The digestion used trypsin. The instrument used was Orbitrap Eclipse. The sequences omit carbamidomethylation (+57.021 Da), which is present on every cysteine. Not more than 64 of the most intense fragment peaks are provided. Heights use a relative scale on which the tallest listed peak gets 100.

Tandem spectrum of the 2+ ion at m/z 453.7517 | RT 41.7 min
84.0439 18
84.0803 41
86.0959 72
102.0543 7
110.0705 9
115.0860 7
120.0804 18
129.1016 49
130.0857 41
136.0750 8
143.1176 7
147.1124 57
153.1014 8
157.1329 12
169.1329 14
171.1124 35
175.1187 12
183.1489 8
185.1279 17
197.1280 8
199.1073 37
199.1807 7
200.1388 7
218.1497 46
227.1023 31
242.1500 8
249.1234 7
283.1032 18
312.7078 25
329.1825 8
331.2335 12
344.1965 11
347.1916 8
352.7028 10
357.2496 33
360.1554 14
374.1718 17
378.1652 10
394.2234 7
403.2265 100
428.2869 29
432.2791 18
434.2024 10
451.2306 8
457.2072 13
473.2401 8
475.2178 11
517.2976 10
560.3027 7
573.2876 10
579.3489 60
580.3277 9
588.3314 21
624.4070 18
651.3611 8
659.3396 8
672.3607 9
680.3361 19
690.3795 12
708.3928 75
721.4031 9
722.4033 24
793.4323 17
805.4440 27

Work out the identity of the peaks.
403.2265,y7^2+
708.3928,y6
86.0959,immonium L/I
579.3489,y5
147.1124,y1
129.1016,y1-H2O
218.1497,y2
84.0803,immonium K-NH3
130.0857,y1-NH3
199.1073,b2
171.1124,a2
227.1023,int(PE)
805.4440,y7
84.0439,immonium E-H2O
432.2791,y4
120.0804,immonium F
374.1718,int(PEF)
185.1279,int(LA)
360.1554,int(EFT-H2O)
457.2072,b4-H2O
331.2335,y3
690.3795,y6-H2O
157.1329,int(LA-CO)
475.2178,b4
378.1652,int(EFT)
659.3396,int(PEFTLA)
200.1388,y2-H2O
249.1234,int(FT)
102.0543,immonium E
394.2234,y7-H2O^2+

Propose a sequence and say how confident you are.
TPEFTLAK, 99%